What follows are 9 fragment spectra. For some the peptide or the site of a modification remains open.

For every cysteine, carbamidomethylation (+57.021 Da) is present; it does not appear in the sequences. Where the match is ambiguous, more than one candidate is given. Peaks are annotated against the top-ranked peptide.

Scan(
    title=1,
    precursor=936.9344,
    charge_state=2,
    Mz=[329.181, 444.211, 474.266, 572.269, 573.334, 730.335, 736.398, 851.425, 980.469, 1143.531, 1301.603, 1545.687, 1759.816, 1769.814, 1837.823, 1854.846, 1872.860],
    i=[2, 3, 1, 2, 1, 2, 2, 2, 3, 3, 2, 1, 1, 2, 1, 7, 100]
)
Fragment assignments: 474.27 is y4+; 573.33 is y5+ +V; 736.40 is y6+ +Y; 851.43 is y7+ +D; 980.47 is y8+ +E; 1143.53 is y9+ +Y; 1301.60 is y11+ +GT; 329.18 is b2+ +NK[hydroxyisobutyryl]; 444.21 is b3+ +D; 572.27 is b4+ +Q; 730.34 is b6+ +GT; 1872.86 is p+
Peptide: NK[hydroxyisobutyryl]DQGTYEDYVEGLR (confidence 90%)
Mass error: +0.3 ppm | Explained intensity: 91% | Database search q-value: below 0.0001

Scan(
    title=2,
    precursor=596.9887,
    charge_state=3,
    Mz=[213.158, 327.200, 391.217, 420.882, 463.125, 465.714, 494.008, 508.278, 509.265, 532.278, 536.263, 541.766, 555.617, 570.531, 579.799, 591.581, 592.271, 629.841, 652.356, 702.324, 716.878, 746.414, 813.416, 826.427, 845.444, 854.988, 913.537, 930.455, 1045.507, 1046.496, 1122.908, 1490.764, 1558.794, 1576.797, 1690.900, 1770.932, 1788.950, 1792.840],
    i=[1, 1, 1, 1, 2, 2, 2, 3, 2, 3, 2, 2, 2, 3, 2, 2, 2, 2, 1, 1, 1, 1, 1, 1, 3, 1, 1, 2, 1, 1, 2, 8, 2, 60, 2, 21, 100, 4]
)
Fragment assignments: 532.28 is y5+; 746.41 is y6+ +K[hydroxyisobutyryl]; 652.36 is y11++; 716.88 is y12++ +E; 1576.80 is y14+ +SG; 845.44 is y15++ +L; 213.16 is b2+ +VL; 930.46 is b9+; 1558.79 is y14-H2O+; 813.42 is b15-NH3++; 1788.95 is p+
Peptide: VLSGEDKSNIK[hydroxyisobutyryl]AAWGK (confidence 35%)

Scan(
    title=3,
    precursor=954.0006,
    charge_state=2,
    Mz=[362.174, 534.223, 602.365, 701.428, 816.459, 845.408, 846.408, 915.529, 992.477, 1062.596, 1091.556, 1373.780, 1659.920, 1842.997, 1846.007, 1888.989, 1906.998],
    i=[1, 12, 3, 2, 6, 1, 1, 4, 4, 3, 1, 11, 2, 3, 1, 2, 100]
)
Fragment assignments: 602.37 is y5+; 701.43 is y6+ +V; 816.46 is y7+ +D; 915.53 is y8+ +V; 1062.60 is y9+ +F; 1373.78 is y11+ +PK[hydroxyisobutyryl]; 362.17 is b3+ +TM[Oxidation]L; 534.22 is b5+ +GD; 845.41 is b7+ +PK[hydroxyisobutyryl]; 992.48 is b8+ +F; 1091.56 is b9+ +V; 1907.00 is p+
Peptide: TM[Oxidation]LGDPK[hydroxyisobutyryl]FVDVSQVIR (confidence 40%)

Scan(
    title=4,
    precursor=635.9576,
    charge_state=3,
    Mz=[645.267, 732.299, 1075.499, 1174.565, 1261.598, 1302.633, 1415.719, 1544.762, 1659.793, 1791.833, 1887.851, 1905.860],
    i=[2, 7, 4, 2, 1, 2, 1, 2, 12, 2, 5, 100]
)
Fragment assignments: 645.27 is y5+; 732.30 is y6+ +S; 1302.63 is y10+; 1415.72 is y11+ +L; 1544.76 is y12+ +E; 1659.79 is y13+ +D; 1075.50 is b8+; 1174.57 is b9+ +V; 1261.60 is b10+ +S; 1905.86 is p+
Peptide: DMDELKK[hydroxyisobutyryl]EVSMDDHK (confidence 55%); alternatively DMDELK[hydroxyisobutyryl]KEVSMDDHK (confidence 30%)

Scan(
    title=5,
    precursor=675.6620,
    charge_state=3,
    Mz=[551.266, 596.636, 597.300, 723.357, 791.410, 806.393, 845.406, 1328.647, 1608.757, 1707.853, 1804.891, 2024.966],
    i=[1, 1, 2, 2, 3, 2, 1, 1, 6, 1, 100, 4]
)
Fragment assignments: 791.41 is y7+; 723.36 is y12++; 1608.76 is y13+ +Y; 1707.85 is y14+ +V; 1804.89 is y15+ +P; 845.41 is y14-H2O++; 2024.97 is p+
Peptide: GYPVYSHTEK[Lactyl]SNIAMQK (confidence 35%)

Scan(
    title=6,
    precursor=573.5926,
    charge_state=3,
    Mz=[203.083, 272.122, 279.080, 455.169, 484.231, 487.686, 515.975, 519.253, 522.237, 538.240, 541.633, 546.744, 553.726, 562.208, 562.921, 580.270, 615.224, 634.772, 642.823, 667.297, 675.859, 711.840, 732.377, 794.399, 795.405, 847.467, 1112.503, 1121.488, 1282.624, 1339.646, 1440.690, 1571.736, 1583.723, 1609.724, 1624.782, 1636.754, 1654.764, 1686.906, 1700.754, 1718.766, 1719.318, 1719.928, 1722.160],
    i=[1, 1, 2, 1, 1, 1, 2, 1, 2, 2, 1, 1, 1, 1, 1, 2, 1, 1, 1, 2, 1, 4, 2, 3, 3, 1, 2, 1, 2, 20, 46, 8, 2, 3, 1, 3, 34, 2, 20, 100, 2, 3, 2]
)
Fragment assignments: 580.27 is y4+; 794.40 is y5+ +K[hydroxyisobutyryl]; 1282.62 is y9+; 1339.65 is y10+ +G; 1440.69 is y11+ +T; 1571.74 is y12+ +M; 279.08 is b2+ +M[Oxidation]M; 634.77 is b10++; 711.84 is y11-H2O++; 1121.49 is b9-H2O+; 1718.77 is p+; 795.41 is y5+ M+1
Peptide: M[Oxidation]MTGGFFHK[hydroxyisobutyryl]EEFR (confidence 65%); alternatively MM[Oxidation]TGGFFHK[hydroxyisobutyryl]EEFR (confidence 25%)

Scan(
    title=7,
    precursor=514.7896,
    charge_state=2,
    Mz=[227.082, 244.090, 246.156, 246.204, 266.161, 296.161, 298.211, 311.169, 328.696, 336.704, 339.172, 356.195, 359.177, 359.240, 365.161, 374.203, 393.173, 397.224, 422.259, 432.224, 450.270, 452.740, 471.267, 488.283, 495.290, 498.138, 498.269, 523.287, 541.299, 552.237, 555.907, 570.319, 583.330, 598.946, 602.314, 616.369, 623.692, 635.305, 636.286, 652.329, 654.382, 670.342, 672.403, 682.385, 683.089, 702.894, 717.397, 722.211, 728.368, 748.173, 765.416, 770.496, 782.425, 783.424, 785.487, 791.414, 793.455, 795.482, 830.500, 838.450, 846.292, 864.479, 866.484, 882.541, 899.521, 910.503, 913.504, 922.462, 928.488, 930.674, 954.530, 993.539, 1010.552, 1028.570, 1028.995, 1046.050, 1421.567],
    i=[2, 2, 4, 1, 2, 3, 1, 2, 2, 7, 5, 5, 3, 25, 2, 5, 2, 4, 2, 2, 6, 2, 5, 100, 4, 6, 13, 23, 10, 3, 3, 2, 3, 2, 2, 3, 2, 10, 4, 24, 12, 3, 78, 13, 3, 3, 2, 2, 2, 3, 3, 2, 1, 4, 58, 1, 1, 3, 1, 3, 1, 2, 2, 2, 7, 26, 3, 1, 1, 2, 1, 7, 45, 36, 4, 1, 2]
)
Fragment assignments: 246.16 is y2+ +AR; 359.24 is y3+ +I; 488.28 is y4+ +E; 672.40 is y5+ +K[Propionyl]; 336.70 is y5++; 785.49 is y6+ +L; 899.52 is y7+ +N; 450.27 is y7++; 244.09 is b2+ +EN; 541.30 is b4+ +LK[Propionyl]; 670.34 is b5+ +E; 783.42 is b6+ +I; 523.29 is b4-H2O+; 652.33 is b5-H2O+; 765.42 is b6-H2O+; 1028.57 is p+; 298.21 is int. LK[Propionyl]
Peptide: ENLK[Propionyl]EIAR (confidence 90%)
Mass error: -1.5 ppm | Explained intensity: 60% | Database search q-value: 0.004

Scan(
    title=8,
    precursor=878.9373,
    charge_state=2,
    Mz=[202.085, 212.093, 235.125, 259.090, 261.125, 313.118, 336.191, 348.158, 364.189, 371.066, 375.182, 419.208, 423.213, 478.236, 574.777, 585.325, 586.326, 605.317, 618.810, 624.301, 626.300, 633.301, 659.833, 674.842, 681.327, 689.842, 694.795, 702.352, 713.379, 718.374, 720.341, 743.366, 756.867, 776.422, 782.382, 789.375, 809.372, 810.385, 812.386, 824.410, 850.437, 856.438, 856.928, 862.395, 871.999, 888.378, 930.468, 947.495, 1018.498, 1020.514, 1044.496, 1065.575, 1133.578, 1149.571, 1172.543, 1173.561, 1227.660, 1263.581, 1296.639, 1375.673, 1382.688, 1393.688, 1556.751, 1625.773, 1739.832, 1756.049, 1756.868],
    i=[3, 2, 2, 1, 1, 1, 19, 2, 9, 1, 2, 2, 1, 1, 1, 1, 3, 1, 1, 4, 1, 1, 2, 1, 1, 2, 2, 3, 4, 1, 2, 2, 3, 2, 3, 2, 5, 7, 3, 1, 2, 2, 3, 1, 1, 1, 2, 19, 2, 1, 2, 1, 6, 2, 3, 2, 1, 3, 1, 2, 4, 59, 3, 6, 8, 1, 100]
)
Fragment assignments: 375.18 is y3+ +ENL; 585.33 is y5+ +PI; 713.38 is y6+ +Q; 850.44 is y7+ +H; 947.50 is y8+ +P; 1133.58 is y9+ +W; 1296.64 is y10+ +Y; 1393.69 is y11+ +P; 1556.75 is y12+ +Y; 364.19 is b2+ +K[Lactyl]Y; 624.30 is b4+ +PY; 810.39 is b5+ +W; 1044.50 is b7+ +PH; 1172.54 is b8+ +Q; 1382.69 is b10+ +PI; 1625.77 is b12+ +EN; 930.47 is y8-NH3+; 1375.67 is y11-H2O+; 626.30 is b9-H2O++; 336.19 is a2+; 782.38 is a5+; 1756.87 is p+; 261.13 is int. YP; 702.35 is int. PHQPIE; 809.37 is int. PYWPHQ
Peptide: K[Lactyl]YPYWPHQPIENL (confidence 90%)
Mass error: -1.1 ppm | Explained intensity: 77% | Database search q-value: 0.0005

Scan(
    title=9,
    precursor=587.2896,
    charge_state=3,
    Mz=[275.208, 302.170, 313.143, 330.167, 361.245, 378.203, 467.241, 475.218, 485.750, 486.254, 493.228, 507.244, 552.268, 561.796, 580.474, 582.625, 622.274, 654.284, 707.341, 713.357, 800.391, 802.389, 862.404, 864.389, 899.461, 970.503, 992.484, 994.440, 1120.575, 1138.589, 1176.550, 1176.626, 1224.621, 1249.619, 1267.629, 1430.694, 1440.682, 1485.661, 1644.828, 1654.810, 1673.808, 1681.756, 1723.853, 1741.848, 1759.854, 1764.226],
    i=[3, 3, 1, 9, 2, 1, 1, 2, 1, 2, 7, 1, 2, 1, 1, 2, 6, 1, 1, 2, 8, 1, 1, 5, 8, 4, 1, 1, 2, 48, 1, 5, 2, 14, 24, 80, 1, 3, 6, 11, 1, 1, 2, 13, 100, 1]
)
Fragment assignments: 275.21 is y2+ +KK; 713.36 is y6+; 800.39 is y7+ +S; 899.46 is y8+ +V; 970.50 is y9+ +A; 485.75 is y9++; 1138.59 is y11+ +PA; 1267.63 is y12+ +E; 1430.69 is y13+ +Y; 1644.83 is y14+ +K[hydroxyisobutyryl]; 330.17 is b2+ +DK[hydroxyisobutyryl]; 493.23 is b3+ +Y; 622.27 is b4+ +E; 1176.55 is b10+; 1485.66 is b13+ +HGD; 1120.58 is y11-H2O+; 1249.62 is y12-H2O+; 707.34 is y13-NH3++; 313.14 is b2-NH3+; 475.22 is b3-H2O+; 302.17 is a2+; 1759.85 is p+; 378.20 is int. K[hydroxyisobutyryl]Y; 507.24 is int. K[hydroxyisobutyryl]YE
Peptide: DK[hydroxyisobutyryl]YEPAAVSEHGDKK (confidence 90%)
Mass error: +2.6 ppm | Explained intensity: 85% | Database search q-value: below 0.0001

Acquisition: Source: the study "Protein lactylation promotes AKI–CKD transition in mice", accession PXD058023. Sample species: Mus musculus. The proteins underwent trypsin digestion. Acquisition instrument: timsTOF Pro. The peak lists were processed by MaxQuant, which moves fragments of known charge to their 1+ m/z.